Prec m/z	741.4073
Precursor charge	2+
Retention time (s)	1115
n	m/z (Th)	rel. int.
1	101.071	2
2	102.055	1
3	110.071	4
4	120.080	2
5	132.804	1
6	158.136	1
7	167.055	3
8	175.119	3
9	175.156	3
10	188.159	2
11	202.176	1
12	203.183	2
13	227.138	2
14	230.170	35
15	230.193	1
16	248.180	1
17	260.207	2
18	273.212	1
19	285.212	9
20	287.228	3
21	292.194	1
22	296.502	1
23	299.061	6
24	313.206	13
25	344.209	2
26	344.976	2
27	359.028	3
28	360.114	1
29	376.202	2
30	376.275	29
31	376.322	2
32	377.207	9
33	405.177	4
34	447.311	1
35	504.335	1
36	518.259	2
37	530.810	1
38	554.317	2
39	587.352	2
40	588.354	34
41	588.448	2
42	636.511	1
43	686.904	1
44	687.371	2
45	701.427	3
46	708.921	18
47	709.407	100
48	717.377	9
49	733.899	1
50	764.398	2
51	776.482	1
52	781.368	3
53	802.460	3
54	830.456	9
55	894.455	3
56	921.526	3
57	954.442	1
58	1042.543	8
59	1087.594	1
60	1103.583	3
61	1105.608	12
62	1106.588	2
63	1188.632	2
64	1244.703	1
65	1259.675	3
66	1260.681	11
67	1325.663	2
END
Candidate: (tmt)-M(ox)PSGYIPDK(tmt)
How sure: 0.99
Modifications: a TMT 6/10/11-plex tag on the N-terminus, oxidation on M1 and a TMT 6/10/11-plex tag on K9; Chemical formula: C61[13C]8H110N12[15N]2O19S; Monoisotopic mass: 1480.8001 Da; Explained intensity: 65%; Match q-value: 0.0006; Observed mass: 1480.800 Da
Fragment ions: 376.275 is y1, 588.354 is y3, 701.427 is y4, 921.526 is y6, 1105.608 is y8, 377.207 is b1, 781.368 is b5, 894.455 is b6, 1087.594 is y8-H2O, 717.377 is b5-CH4SO, 830.456 is b6-CH4SO, 1042.543 is b8-CH4SO, 709.407 is precursor-CH4SO 2+, 405.177 is PSGY internal, 518.259 is PSGYI internal, 230.170 is tag ion

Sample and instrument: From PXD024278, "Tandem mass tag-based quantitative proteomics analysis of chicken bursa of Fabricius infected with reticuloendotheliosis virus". The sample comes from Gallus gallus. The sample: strain: specific-pathogen-free chicken; material: bursa of Fabricius; fraction: 5. Proteolysis was carried out with trypsin. Mass spectrometer: Q Exactive Plus. Fragmentation method: HCD.